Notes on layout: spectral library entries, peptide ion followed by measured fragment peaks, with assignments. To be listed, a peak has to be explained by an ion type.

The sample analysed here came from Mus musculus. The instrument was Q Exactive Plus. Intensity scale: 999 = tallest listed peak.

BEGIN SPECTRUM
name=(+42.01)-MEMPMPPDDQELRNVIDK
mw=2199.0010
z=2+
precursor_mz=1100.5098
m/z, Int., annotation
769.894, 999, y_13^2
303.100, 700, b_2
1538.780, 518, y_13
434.141, 394, b_3
1766.871, 332, y_15
174.058, 234, b_1
531.194, 227, b_4
883.940, 200, y_15^2
1441.728, 134, y_12
262.139, 101, y_2
761.385, 94, y_13-NH3^2
1114.625, 94, y_9
1229.647, 91, y_10
760.887, 87, y_13-H2O^2
201.105, 86, internal MP-CO
949.460, 79, y_16^2
229.100, 78, internal MP
1669.821, 77, y_14
406.146, 71, a_3
425.167, 67, internal PPDD
857.518, 63, y_7
1521.768, 57, y_13-H2O+i
721.366, 55, y_12^2
375.224, 53, y_3
1212.626, 53, y_10-NH3
1211.631, 46, y_10-H2O
1520.767, 46, y_13-H2O
1344.674, 40, y_11
358.141, 37, internal EMP
310.138, 35, internal PPD
1522.747, 35, y_13-H2O+2i
744.437, 35, y_6
END SPECTRUM
ID confidence: 0.99